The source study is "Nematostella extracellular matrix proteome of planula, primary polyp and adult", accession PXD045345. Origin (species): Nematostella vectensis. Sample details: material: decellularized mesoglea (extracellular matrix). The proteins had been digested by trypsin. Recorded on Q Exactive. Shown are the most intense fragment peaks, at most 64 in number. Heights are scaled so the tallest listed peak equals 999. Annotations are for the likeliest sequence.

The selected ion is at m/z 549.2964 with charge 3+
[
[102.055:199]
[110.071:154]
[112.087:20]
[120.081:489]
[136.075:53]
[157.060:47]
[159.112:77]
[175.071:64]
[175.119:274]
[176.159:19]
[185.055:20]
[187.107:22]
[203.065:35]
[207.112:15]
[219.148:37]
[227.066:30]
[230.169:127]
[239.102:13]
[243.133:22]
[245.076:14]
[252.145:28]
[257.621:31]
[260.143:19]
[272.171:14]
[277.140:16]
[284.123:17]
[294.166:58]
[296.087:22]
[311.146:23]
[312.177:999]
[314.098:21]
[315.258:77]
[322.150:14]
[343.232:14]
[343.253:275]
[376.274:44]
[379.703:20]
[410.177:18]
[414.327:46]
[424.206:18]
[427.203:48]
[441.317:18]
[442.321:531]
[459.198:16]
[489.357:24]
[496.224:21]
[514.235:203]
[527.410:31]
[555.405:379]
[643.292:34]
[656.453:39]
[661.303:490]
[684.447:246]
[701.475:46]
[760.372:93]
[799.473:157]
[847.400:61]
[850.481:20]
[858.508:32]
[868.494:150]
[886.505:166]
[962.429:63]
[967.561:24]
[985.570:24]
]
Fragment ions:
* 102.06 = imm E
* 110.07 = imm H
* 112.09 = imm R-NH3
* 120.08 = imm F
* 159.11 = internal SV-CO
* 175.07 = internal N[+0.9840]S-CO
* 175.12 = y1
* 185.06 = internal N[+0.9840]S-H2O
* 187.11 = internal SV
* 203.07 = internal N[+0.9840]S
* 227.07 = internal EN[+0.9840]-H2O
* 230.17 = whole tag
* 243.13 = internal LE
* 245.08 = internal EN[+0.9840]
* 257.62 = y4²⁺
* 294.17 = y2-H2O
* 312.18 = y2
* 315.26 = a1
* 322.15 = y5-H2O²⁺
* 343.25 = b1
* 410.18 = y3-NH3
* 414.33 = a2
* 424.21 = y7²⁺
* 427.20 = y3
* 442.32 = b2
* 496.22 = y4-H2O
* 514.24 = y4
* 527.41 = a3
* 555.41 = b3
* 643.29 = y5-H2O
* 656.45 = a4
* 661.30 = y5
* 684.45 = b4
* 760.37 = y6
* 799.47 = b5
* 847.40 = y7
* 858.51 = a6
* 868.49 = b6-H2O
* 886.51 = b6
* 962.43 = y8
* 967.56 = b7-H2O
* 985.57 = b7
Candidate: [+229.1629]-IVLEN[+0.9840]SVFSDHR, confident, 99%
Modified residues: a TMT 6/10/11-plex tag on the N-terminus and deamidation on N5; Elemental formula: C70[13C]4H117N18[15N]O23; Monoisotopic mass: 1644.8674 Da